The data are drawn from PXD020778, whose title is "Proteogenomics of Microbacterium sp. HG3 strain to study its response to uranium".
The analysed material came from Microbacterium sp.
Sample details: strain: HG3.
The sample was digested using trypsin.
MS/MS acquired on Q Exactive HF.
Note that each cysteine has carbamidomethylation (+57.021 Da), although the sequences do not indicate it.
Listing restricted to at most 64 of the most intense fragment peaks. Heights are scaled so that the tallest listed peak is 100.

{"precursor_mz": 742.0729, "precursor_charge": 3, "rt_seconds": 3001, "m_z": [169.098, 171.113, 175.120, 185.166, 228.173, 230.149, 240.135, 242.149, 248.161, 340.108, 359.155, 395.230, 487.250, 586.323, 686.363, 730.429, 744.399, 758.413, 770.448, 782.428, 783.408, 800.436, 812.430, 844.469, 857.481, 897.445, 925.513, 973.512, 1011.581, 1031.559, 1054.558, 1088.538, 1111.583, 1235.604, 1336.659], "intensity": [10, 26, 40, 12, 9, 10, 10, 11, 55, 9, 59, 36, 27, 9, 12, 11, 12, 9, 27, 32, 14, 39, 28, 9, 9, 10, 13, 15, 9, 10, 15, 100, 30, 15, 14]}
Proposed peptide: LLRQDADLEGVTLPASDRVR (90%)
Mods: none
Formula: C94H162N30O32
Error: -0.1 ppm
Share of listed intensity explained: 29%
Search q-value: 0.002
Order not shown by the fragments: L1-D7, V11-L13, P14-V19
Identified fragments: y1+ 175.12, y7+ 800.44, y7-H2O+ 782.43, b10+ 1111.58, b7+ 812.43, b9+ 1054.56, y7-NH3+ 783.41, b8+ 925.51, y6-NH3+ 686.36
Likely co-fragmented peptide: IVRDVFNEDFTK, charge 2, m/z 741.88; its peaks: y2+ 248.16, y3+ 395.23, b6+ 730.43, b7+ 844.47, b8+ 973.51, b9+ 1088.54, b10+ 1235.60, b11+ 1336.66